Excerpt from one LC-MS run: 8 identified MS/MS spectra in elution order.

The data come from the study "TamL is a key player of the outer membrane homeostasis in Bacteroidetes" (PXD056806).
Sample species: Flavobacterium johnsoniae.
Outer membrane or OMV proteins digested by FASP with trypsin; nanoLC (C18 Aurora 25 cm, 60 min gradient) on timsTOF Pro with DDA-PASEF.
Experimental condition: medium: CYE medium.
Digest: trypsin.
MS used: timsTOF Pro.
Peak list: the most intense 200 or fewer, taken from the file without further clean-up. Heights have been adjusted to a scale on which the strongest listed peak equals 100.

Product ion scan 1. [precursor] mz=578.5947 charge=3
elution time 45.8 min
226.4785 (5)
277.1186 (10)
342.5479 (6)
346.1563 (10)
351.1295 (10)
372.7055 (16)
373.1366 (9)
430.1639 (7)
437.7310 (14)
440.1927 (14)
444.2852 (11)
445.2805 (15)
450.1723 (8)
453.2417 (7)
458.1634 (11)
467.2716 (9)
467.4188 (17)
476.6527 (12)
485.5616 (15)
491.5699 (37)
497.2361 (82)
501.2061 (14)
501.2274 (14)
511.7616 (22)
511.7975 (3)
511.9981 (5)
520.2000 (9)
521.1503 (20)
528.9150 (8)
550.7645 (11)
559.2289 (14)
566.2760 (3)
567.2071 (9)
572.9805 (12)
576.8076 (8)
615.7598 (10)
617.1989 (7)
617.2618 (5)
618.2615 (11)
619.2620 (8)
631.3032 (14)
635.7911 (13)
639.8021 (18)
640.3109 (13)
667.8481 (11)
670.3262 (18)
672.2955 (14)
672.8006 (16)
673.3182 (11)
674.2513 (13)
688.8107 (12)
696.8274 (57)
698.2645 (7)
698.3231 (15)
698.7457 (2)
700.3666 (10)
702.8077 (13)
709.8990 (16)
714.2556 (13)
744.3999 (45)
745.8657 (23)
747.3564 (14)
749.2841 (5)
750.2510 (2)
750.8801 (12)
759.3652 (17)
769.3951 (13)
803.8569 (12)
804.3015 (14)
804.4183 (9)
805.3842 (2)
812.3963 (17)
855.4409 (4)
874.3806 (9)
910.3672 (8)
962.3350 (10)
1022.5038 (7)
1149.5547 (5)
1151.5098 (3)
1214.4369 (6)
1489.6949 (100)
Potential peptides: {"EDPNEEFEYHSPLK": 0.99}
Error: +2.4 ppm
Intensity explained: 33%
Backbone bonds with an ion: 7 of 13
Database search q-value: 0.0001
Annotated peaks:
372.7055  y6++
373.1366  int(NEE)
444.2852  y4
497.2361  y12+++
520.2000  int(NEEF)
566.2760  y9-H2O++
567.2071  b5-H2O
639.8021  y10++
696.8274  y11++
714.2556  b6
744.3999  y6
855.4409  y7-H2O
1149.5547  y9
1489.6949  y12

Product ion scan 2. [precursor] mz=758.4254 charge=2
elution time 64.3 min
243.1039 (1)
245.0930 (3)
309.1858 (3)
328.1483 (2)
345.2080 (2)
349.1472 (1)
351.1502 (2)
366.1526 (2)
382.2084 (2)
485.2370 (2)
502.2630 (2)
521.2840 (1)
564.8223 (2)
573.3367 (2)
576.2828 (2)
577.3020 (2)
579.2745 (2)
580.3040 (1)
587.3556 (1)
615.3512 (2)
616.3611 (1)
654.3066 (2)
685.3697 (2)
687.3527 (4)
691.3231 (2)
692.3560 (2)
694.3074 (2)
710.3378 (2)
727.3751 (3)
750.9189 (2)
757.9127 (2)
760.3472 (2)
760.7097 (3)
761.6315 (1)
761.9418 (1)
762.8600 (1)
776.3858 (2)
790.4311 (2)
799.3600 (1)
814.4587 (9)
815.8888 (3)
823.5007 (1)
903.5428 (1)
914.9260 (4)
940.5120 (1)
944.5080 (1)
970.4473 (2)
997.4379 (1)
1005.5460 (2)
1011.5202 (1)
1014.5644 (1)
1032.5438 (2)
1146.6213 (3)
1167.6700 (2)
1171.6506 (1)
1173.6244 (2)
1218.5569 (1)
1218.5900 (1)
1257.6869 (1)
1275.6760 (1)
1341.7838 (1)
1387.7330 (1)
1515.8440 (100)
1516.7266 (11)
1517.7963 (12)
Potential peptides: {"KLEMLSLEGGLPTK": 0.90}
Error: -1.0 ppm
Intensity explained: 11%
Backbone bonds with an ion: 7 of 13
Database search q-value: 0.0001
Protein: HAD-superfamily hydrolase, subfamily IA, variant 3 (Fjoh_0350, A5FN28)
Annotated peaks:
345.2080  y3
485.2370  b4-NH3
502.2630  b4
577.3020  b11-H2O++
587.3556  a5
615.3512  b5
685.3697  b13++
814.4587  y8
944.5080  b8
1014.5644  y10
1387.7330  y13

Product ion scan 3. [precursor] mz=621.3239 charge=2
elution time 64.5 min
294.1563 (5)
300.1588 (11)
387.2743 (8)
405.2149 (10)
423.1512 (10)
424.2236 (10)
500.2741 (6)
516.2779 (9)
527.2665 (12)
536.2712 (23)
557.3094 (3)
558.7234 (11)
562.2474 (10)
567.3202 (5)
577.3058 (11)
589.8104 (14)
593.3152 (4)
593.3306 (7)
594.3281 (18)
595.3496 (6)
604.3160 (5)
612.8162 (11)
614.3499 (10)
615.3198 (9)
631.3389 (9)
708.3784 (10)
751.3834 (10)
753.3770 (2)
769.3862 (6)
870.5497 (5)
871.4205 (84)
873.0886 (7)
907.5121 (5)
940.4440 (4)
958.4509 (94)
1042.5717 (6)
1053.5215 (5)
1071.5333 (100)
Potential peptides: {"AVLSYDLGFEK": 0.90}
Error: -0.6 ppm
Intensity explained: 62%
Backbone bonds with an ion: 4 of 10
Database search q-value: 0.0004
Annotated peaks:
405.2149  y3-H2O
516.2779  b5-H2O
527.2665  y9-H2O++
536.2712  y9++
593.3306  y5
612.8162  p-NH3++
871.4205  y7
940.4440  y8-H2O
958.4509  y8
1053.5215  y9-H2O
1071.5333  y9

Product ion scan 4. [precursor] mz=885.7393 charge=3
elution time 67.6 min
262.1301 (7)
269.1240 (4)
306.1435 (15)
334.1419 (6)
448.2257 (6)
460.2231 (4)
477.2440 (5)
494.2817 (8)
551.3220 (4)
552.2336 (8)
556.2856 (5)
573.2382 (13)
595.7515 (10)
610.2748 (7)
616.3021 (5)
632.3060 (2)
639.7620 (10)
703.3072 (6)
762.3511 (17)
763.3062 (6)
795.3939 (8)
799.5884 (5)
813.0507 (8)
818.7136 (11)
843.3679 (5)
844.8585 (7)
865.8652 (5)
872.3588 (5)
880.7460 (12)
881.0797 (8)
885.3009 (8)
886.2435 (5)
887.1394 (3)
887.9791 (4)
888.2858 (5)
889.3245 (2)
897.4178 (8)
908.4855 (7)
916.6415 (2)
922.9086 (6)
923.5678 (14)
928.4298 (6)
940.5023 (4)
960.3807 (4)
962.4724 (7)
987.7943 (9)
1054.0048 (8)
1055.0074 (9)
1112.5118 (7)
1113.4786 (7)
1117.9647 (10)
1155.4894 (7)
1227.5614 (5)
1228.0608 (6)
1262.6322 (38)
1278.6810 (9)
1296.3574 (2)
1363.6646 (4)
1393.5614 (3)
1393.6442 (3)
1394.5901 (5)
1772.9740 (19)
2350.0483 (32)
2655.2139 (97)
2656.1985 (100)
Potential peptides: {"GFTQDDAHIFC[+57.0215]TPEQLDEEFKK": 0.90}
Error: +0.1 ppm
Intensity explained: 50%
Backbone bonds with an ion: 9 of 21
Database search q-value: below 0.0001
Protein: Threonine--tRNA ligase (thrS, A5FP01)
Annotated peaks:
306.1435  b3
551.3220  y4
762.3511  y12++
795.3939  y6
865.8652  b15-NH3++
872.3588  b8
908.4855  y7
1054.0048  y17++
1262.6322  y10
1363.6646  y11
1393.5614  b12
2350.0483  y19
2655.2139  p
2656.1985  p isotope

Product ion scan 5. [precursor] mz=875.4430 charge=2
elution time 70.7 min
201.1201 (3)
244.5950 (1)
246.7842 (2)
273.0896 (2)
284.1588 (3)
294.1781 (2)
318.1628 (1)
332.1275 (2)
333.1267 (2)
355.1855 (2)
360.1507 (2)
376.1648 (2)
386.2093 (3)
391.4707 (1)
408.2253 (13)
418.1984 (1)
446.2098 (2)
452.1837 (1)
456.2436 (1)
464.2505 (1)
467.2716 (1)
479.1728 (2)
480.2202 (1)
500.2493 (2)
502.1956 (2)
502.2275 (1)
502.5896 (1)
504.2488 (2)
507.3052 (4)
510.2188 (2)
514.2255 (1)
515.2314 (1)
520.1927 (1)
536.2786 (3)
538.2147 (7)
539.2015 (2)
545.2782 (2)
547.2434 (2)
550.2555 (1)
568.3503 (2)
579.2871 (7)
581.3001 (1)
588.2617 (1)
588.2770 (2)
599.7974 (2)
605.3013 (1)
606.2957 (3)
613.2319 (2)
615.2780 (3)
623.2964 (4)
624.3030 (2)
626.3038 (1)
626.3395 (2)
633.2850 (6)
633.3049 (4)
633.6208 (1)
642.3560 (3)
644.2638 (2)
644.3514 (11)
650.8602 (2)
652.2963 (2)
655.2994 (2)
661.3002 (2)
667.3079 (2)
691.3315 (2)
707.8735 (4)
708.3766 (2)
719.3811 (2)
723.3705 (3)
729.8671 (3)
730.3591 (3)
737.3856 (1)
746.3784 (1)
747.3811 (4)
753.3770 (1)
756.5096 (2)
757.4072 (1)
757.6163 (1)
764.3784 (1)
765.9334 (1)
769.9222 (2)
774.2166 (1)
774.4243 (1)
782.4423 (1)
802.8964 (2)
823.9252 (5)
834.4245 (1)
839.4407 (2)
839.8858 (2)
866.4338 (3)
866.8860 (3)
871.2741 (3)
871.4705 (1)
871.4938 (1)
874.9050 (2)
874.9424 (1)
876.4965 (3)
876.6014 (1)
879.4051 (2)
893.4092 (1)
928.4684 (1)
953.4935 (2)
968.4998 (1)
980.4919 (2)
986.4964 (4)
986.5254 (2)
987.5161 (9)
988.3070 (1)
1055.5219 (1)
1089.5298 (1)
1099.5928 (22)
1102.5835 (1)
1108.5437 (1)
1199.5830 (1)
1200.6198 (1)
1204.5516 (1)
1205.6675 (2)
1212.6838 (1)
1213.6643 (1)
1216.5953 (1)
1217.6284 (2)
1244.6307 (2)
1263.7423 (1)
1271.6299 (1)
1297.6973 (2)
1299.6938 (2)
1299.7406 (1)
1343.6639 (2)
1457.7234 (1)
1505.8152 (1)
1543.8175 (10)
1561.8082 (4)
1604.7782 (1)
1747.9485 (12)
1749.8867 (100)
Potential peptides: {"TSFDSIIDVQHVNFK": 0.99}
Error: -1.1 ppm
Intensity explained: 48%
Backbone bonds with an ion: 10 of 14
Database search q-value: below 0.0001
Protein: ATP-binding cassette, subfamily B, MsbA (SAMN05444388_10396, A0A1M5KJ47)
Annotated peaks:
294.1781  y2
408.2253  y3
456.2436  int(IDVQ)
480.2202  int(DVQH)
510.2188  a5
538.2147  b5
633.2850  b6-H2O
644.3514  y5
707.8735  y12++
708.3766  y12++ isotope
746.3784  b7-H2O
764.3784  b7
866.4338  p-H2O++
871.4705  y7
879.4051  b8
968.4998  y8-H2O
986.4964  y8
1089.5298  b10-NH3
1099.5928  y9
1212.6838  y10
1299.6938  y11
1543.8175  y13-H2O
1561.8082  y13
1749.8867  p

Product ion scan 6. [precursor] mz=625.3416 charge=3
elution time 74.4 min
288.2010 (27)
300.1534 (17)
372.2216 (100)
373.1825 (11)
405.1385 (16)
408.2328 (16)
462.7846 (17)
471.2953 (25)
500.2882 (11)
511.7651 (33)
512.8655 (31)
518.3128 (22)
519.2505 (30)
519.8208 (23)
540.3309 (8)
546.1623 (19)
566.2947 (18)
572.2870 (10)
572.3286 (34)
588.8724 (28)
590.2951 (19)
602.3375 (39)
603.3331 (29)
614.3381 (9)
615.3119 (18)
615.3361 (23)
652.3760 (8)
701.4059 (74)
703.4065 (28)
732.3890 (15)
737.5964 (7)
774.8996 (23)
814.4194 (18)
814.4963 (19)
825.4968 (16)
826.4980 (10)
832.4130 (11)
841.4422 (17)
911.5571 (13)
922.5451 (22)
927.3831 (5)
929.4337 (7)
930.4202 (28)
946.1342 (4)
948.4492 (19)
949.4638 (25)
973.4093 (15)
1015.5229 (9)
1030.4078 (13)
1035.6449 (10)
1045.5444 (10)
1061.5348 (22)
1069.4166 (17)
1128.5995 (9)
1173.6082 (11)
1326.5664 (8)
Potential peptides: {"EIKNFEADILVMVPQK": 0.90}
Error: +0.6 ppm
Intensity explained: 32%
Backbone bonds with an ion: 6 of 15
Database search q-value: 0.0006
Protein: Nucleotide-binding universal stress protein, UspA family (SAMN05444388_104354, A0A1M5MY90)
Annotated peaks:
372.2216  y3
471.2953  y4
602.3375  y5
614.3381  b5-H2O
615.3119  b5-NH3
701.4059  y6
814.4194  b7-H2O
814.4963  y7
832.4130  b7
929.4337  b8-H2O
930.4202  b8-NH3
1173.6082  b10

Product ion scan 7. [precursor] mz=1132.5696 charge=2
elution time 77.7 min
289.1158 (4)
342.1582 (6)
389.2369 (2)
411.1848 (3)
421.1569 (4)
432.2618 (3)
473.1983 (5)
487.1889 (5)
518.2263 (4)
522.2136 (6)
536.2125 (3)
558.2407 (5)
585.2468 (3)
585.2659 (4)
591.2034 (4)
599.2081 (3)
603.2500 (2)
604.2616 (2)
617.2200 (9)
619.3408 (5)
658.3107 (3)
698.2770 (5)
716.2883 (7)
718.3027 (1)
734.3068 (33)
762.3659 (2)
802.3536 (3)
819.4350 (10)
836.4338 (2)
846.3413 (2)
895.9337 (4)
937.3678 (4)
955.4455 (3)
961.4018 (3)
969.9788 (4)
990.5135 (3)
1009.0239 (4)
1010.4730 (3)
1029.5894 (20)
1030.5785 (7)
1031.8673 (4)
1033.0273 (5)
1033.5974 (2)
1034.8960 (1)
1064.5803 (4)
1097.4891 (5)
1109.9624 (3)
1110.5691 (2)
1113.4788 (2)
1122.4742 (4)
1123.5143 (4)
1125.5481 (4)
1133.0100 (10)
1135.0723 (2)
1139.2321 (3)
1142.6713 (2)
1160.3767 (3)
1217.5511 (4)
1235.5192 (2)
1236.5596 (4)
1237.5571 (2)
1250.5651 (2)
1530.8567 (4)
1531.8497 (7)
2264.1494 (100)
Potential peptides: {"GTEVSEMPQYIPISLTEIEK": 0.90}
Error: -2.1 ppm
Intensity explained: 52%
Backbone bonds with an ion: 7 of 19
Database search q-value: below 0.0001
Protein: DNA-binding response regulator, NarL/FixJ family, contains REC and HTH domains (SAMN05444388_10916, A0A1M6P7Q0)
Annotated peaks:
389.2369  y3
585.2468  b6-H2O
603.2500  b6
619.3408  y5
716.2883  b7-H2O
734.3068  b7
819.4350  y7
1029.5894  y9
1122.4742  b10
1142.6713  y10
1217.5511  b11-H2O
1530.8567  y13
1531.8497  y13 isotope
2264.1494  p

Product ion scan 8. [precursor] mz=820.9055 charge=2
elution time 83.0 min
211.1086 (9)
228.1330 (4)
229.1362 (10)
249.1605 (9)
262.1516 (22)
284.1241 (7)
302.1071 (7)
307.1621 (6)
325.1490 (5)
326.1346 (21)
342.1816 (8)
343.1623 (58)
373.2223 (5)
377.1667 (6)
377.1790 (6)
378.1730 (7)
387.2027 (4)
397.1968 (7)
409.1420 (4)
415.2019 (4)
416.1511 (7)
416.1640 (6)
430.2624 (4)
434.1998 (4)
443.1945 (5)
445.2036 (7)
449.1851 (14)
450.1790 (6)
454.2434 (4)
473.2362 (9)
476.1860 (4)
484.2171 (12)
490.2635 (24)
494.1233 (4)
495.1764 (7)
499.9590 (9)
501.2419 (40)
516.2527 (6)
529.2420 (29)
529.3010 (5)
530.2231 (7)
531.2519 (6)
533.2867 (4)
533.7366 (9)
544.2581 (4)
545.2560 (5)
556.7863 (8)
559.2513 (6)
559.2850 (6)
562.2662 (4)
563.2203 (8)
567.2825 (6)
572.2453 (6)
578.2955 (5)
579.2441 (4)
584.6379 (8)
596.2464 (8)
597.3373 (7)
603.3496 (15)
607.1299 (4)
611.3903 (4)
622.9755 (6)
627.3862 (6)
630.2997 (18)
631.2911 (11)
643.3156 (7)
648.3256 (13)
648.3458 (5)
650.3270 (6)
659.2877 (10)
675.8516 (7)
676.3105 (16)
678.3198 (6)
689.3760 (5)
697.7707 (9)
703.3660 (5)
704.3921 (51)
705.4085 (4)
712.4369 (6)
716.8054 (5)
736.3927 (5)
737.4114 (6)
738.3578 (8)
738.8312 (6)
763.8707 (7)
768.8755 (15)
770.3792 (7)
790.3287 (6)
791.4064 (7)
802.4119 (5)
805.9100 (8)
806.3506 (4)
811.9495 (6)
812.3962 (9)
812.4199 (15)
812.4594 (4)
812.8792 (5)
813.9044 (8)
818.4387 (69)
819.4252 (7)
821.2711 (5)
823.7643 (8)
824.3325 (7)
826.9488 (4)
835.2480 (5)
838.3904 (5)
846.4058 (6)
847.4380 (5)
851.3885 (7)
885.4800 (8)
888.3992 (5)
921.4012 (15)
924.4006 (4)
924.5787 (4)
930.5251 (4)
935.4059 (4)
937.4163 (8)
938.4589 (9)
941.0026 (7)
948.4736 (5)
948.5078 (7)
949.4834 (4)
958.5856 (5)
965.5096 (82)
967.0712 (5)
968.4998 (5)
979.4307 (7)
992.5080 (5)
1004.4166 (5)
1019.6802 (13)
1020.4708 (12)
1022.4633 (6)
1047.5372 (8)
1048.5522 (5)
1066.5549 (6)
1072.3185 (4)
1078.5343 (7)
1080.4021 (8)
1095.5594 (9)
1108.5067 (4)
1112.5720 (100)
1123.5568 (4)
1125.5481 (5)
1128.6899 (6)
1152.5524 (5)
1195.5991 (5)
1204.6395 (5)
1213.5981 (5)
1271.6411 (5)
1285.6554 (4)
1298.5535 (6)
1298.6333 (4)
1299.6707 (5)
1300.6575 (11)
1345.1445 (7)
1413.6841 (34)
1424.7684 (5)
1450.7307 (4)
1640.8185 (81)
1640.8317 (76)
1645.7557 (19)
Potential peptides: {"NLDWFFNTIIDSR": 0.99}
Error: -1.8 ppm
Intensity explained: 43%
Backbone bonds with an ion: 10 of 12
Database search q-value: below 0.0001
Protein: Aminopeptidase (SAMN05444388_11423, A0A1M5UJM0)
Annotated peaks:
211.1086  b2-NH3
228.1330  b2
262.1516  y2
325.1490  b3-H2O
326.1346  b3-NH3
343.1623  b3
377.1790  y3
415.2019  int(LDW)
449.1851  int(DWF)
473.2362  y4-NH3
490.2635  y4
529.2420  b4
556.7863  y9++
562.2662  int(LDWF)
603.3496  y5
659.2877  b5-NH3
676.3105  b5
704.3921  y6
806.3506  b6-NH3
812.3962  p-NH3++
818.4387  y7
937.4163  b7
948.4736  y8-NH3
949.4834  y8-NH3 isotope
965.5096  y8
1095.5594  y9-NH3
1112.5720  y9
1413.6841  y11
1640.8185  p